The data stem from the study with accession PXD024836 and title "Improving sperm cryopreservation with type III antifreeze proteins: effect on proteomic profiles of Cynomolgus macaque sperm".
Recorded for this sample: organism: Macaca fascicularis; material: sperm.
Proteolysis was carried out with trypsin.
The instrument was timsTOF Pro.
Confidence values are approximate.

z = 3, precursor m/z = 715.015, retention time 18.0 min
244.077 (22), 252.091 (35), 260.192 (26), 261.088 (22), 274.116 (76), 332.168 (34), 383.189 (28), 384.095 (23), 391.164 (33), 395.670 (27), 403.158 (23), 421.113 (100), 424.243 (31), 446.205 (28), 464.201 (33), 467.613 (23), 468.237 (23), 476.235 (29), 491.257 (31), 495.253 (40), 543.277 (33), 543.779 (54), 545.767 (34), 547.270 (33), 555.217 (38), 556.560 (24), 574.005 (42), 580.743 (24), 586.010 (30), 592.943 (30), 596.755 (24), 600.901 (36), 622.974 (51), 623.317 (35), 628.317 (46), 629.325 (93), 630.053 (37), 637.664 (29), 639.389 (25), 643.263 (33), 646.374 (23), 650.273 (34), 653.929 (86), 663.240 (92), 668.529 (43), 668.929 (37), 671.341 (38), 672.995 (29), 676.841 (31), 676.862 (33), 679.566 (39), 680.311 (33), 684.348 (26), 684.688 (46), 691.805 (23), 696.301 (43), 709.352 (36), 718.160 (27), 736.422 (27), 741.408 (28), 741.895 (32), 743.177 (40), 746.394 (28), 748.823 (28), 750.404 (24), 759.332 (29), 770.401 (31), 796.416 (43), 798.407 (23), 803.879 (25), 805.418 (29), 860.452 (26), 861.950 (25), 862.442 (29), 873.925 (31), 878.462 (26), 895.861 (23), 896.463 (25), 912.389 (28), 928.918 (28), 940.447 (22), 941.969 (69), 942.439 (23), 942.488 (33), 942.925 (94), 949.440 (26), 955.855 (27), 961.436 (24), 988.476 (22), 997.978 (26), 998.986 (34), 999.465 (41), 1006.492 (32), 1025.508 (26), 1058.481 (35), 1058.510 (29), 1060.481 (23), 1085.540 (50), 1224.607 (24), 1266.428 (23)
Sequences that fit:
- MEC(cam)LEKPVAPQNDKNEIK, probability 0.99
Formula: C90H151N25O31S2
Theoretical neutral mass: 2142.0449 Da
Matched intensity: 24%
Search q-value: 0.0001
Precursor neutral mass: 2142.023 Da
Peaks accounted for:
y2 260.192
b2 261.088
EC(cam)L internal 403.158
b3 421.113
y9++ 543.277
y11++ 628.317
b5 663.240
y12++ 676.862
p-NH3+++ 709.352
y6 746.394
y14-H2O++ 796.416
y14++ 805.418
y7 860.452
y15++ 861.950
y16++ 941.969
b16++ 942.439
y8 988.476
y17-NH3++ 997.978
b17++ 998.986
y17++ 1006.492
b9 1058.510
y9 1085.540